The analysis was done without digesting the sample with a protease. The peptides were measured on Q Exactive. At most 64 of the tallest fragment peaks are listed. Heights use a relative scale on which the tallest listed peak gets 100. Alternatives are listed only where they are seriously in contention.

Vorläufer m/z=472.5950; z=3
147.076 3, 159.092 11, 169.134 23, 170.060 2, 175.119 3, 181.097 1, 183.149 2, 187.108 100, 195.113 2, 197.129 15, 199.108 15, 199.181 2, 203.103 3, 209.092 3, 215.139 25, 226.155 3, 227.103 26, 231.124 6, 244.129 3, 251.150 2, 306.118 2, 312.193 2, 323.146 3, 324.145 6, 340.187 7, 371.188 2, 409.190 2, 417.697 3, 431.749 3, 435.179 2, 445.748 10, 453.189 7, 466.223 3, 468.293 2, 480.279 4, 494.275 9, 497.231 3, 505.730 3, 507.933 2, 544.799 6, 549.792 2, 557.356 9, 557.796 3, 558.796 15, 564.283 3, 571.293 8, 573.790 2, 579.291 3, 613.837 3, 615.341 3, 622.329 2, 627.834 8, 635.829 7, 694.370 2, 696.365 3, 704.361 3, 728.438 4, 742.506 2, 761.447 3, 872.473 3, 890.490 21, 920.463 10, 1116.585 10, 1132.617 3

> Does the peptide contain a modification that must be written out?
No, there is none to report.

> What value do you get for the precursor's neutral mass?
Evaluating 3 × (m/z − 1.00728) gives 1414.763 Da.

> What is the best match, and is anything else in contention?
PVLKHWEPEIPA
Conf.: 99%

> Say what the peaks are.
immonium W 159.092 | a2 169.134 | y2 187.108 | b2 197.129 | internal-EP-CO 199.108 | internal-EP-H2O 209.092 | internal-EP 227.103 | internal-HW 324.145 | internal-PEI 340.187 | internal-HWE-H2O 435.179 | b7++ 445.748 | internal-HWE 453.189 | b8++ 494.275 | b9-H2O++ 549.792 | b5-H2O 557.356 | b9++ 558.796 | b10++ 615.341 | b6 761.447 | b7-H2O 872.473 | b7 890.490 | b9 1116.585